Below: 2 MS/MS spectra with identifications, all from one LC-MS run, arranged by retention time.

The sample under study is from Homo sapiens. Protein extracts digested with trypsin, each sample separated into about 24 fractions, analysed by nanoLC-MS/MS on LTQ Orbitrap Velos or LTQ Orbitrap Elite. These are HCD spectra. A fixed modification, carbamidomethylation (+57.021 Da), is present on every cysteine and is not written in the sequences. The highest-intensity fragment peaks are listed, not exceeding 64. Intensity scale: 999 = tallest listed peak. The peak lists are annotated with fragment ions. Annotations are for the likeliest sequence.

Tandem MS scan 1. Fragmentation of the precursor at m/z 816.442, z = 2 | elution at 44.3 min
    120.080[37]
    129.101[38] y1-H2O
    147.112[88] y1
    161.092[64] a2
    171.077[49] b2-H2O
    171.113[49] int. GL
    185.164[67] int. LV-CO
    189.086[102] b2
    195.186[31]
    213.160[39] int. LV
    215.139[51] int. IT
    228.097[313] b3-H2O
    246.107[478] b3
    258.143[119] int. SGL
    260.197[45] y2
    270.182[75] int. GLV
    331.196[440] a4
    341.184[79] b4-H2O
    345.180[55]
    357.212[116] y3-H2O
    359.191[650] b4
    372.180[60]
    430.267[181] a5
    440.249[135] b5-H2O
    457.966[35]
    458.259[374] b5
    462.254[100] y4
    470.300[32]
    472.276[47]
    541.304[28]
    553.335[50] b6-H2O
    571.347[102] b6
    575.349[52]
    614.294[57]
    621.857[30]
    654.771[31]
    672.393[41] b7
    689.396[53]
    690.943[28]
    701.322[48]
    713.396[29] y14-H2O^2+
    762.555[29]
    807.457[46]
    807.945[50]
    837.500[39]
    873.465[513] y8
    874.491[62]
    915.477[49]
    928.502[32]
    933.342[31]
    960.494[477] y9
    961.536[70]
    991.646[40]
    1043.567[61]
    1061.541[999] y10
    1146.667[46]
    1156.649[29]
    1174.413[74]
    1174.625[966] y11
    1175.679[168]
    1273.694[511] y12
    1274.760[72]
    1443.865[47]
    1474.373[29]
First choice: TSGLVITSPSNLSDLK (almost certain, 99%)
Modifications: none | Residues whose order the peaks leave open: T1-S2, P9-L12, S13-D14

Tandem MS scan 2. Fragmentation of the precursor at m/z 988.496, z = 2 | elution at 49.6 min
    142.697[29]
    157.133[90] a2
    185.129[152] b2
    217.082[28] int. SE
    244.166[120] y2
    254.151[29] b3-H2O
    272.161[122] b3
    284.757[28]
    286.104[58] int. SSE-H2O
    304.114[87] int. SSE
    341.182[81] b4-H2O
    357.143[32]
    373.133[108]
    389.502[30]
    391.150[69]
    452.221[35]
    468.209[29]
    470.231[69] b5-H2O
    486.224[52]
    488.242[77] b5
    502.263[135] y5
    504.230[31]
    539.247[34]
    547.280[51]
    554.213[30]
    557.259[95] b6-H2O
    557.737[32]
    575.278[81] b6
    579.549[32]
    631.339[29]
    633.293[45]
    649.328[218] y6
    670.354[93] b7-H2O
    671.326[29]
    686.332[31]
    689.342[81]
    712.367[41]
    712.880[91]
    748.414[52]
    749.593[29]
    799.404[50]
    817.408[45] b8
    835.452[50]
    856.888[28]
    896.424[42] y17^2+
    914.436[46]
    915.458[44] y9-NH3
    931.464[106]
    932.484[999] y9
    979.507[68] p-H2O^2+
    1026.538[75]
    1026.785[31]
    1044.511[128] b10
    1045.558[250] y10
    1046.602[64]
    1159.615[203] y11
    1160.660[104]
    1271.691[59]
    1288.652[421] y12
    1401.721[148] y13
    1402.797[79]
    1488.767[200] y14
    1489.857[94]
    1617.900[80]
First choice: ALSSESIENLPSVFGSNPK (almost certain, 99%)
Modifications: none | Residues whose order the peaks leave open: A1-L2, S4-E5, P11-V13, G15-N17, P18-K19